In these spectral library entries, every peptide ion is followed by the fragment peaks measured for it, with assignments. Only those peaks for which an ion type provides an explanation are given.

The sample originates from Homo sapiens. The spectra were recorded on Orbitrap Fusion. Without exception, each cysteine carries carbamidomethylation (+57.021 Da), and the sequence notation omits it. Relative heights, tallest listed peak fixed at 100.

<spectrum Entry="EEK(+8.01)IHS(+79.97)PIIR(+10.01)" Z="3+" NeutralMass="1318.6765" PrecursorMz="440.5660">
<masses>185.125 231.094 241.078 254.675 298.207 314.164 357.713 411.289 414.253 482.306 490.268 508.340 577.362 627.328 714.416</masses>
<heights>47 11 7 38 57 11 70 42 40 19 26 100 42 13 27</heights>
<annotation>"y1" "a2" "b2-H2O" "y4++" "y2" "b5-H2O++" "y6-H3PO4++" "y3" "y7-H3PO4++" "y8-H3PO4++" "b4-H2O" "y4" "y5-H3PO4" "b5-H2O" "y6-H3PO4"</annotation>
</spectrum>
Confidence: firm, 99%

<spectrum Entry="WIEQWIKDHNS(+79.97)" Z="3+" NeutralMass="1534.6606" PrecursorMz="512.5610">
<masses>159.089 202.080 215.136 240.095 243.130 253.090 258.105 272.172 300.055 371.187 426.172 437.114 444.184 454.163 506.879 540.235 545.224 545.714 552.136 557.264 569.757 582.253 609.742 618.744 626.298 662.219 663.203 675.287 680.229 695.333 726.319 793.310 881.412 979.384</masses>
<heights>100 9 10 14 13 8 15 47 14 13 10 14 6 7 6 9 7 13 17 6 6 23 15 8 9 6 6 10 33 10 5 18 13 18</heights>
<annotation>"imm. W" "y2-H3PO4" "IE-CO internal" "EQ-H2O internal" "IE internal" "DH internal" "EQ internal" "a2" "y2" "IEQ internal" "EQW-H2O internal" "y3" "EQW internal" "y4-H3PO4" "precursor-NH3+++" "b4-NH3" "y8-H2O++" "y8-NH3++" "y4" "b4" "y9-H3PO4++" "y5-H3PO4" "y9-H2O++" "y9++" "y10-H3PO4++" "y5-H2O" "y5-NH3" "y10++" "y5" "y6-H3PO4" "b5-NH3" "y6" "y7-H3PO4" "y7"</annotation>
</spectrum>
Confidence: firm, 99%

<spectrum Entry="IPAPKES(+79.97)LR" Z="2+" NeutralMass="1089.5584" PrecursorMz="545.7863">
<masses>141.101 169.096 175.118 183.148 211.143 226.154 264.169 282.180 288.202 356.210 391.729 405.199 440.256 480.245 486.264 489.244 496.798 614.357 705.391 711.416 782.453 809.392 879.504 977.483</masses>
<heights>14 19 10 14 21 4 3 12 19 54 22 32 100 4 10 40 93 6 6 57 30 34 19 7</heights>
<annotation>"PA-CO internal" "PA internal" "y1" "a2" "b2" "PK internal" "b3-H2O" "b3" "y2" "y6-H3PO4++" "y7-H3PO4++" "y6++" "y8-H3PO4++" "y8-H2O++" "y4-H3PO4" "y8++" "precursor-H3PO4++" "y5-H3PO4" "b7-H3PO4" "y6-H3PO4" "y7-H3PO4" "y6" "y8-H3PO4" "y8"</annotation>
</spectrum>
Confidence: firm, 99%

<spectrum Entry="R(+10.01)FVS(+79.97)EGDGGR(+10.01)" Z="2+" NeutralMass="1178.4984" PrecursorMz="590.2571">
<masses>120.081 167.116 185.127 299.170 385.257 413.252 471.215 482.274 541.266 600.263 611.316 669.279 768.349 783.363 897.400 915.414</masses>
<heights>1 1 4 18 1 1 2 2 100 2 2 1 2 11 1 4</heights>
<annotation>"imm. F" "y1-H2O" "y1" "y3" "a3" "b3" "y5" "b4-H3PO4" "precursor-H3PO4++" "y6" "b5-H3PO4" "y7-H3PO4" "y8-H3PO4" "b7-H3PO4" "b9-H3PO4" "y9-H3PO4"</annotation>
</spectrum>
Confidence: firm, 99%

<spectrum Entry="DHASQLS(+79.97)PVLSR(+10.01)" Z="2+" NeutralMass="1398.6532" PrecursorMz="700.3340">
<masses>185.125 209.100 225.095 253.090 272.157 306.117 324.126 325.125 411.158 539.215 581.356 593.820 650.377 651.333 721.326 748.358 763.460 891.513 978.542 979.560 1076.519 1147.553</masses>
<heights>8 9 17 100 18 11 53 11 9 15 43 15 16 36 14 9 23 16 54 18 16 22</heights>
<annotation>"y1" "HA internal" "a2" "b2" "y2" "b3-H2O" "b3" "b3 isotope" "b4" "b5" "y5" "y11-H3PO4++" "y6-H3PO4" "precursor-H3PO4++" "b7-H3PO4" "y6" "y7-H3PO4" "y8-H3PO4" "y9-H3PO4" "y9-H3PO4 isotope" "y9" "y10"</annotation>
</spectrum>
Confidence: firm, 99%